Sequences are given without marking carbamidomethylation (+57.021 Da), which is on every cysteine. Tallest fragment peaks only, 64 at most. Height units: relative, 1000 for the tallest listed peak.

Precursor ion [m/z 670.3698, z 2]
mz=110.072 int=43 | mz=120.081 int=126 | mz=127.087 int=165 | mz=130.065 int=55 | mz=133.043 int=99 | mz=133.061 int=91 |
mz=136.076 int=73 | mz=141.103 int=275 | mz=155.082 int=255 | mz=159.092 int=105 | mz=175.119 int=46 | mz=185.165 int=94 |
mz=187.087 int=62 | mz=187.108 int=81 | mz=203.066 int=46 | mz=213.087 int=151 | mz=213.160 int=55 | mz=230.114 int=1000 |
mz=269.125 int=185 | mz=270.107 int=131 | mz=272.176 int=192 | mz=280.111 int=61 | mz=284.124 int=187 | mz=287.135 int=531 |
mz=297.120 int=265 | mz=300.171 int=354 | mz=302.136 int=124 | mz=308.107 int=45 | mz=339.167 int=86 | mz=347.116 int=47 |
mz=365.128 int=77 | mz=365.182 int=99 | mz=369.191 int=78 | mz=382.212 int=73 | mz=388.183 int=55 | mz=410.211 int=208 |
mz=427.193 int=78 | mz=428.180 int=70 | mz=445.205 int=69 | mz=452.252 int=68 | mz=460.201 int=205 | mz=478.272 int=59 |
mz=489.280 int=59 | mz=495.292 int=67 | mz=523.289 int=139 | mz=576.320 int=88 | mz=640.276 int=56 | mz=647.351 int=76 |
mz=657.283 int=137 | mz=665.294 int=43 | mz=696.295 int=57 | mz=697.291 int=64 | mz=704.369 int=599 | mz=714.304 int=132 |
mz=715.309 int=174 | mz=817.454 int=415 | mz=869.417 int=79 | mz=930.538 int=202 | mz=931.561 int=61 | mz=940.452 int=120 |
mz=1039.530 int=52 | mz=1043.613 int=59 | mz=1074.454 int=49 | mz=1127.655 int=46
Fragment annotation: 175.119: y1+ +R, 489.280: y5+, 576.320: y6+ +S, 647.351: y7+ +A, 704.369: y8+ +G, 817.454: y9+ +L, 930.538: y10+ +L, 1043.613: y11+ +L, 297.120: b4+, 523.289: b6+ +LL, 269.125: a4+, 495.292: a6+, 339.167: internal D(-18.01)GAL
Sequences that fit: {"AD(-18.01)GALLLGASGLSGR": "probable"}
PTMs: dehydration on D2
Molecular formula: C57H98N18O19
Calculated mass: 1338.7256 Da
Error: -0.4 ppm
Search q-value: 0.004
Observed mass: 1338.725 Da
Residues whose order the peaks leave open: A1-A4, G11-G14

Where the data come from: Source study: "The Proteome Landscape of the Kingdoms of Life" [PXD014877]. Sample details: organism: Gallus gallus; fraction: high-pH fraction 7. The sample was digested using trypsin. MS/MS on Q Exactive, fragmentation by HCD.